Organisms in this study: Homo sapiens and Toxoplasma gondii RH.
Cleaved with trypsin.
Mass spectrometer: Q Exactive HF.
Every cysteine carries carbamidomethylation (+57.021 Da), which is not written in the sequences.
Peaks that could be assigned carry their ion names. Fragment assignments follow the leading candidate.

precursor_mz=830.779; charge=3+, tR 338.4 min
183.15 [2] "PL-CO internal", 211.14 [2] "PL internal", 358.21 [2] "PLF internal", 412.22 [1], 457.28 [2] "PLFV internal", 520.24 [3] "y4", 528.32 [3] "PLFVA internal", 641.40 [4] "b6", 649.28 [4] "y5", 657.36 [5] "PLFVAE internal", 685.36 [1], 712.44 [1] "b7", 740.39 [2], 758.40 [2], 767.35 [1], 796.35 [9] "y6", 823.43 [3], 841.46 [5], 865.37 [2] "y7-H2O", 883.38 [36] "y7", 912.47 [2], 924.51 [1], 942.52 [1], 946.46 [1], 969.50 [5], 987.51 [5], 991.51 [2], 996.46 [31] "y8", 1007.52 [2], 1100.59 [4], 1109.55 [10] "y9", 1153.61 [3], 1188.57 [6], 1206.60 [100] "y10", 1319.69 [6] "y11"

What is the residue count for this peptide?
Residues: 22.

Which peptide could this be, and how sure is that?
- LAPLFVAETTQLPLLSFESEER - near certain, 99%

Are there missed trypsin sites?
None present.

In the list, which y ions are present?
y4, y5, y6, y7, y8, y9, y10 and y11.

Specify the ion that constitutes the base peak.
Ion y10 is the peak at m/z 1206.60: the last 10 residues (PLLSFESEER), charge 1+.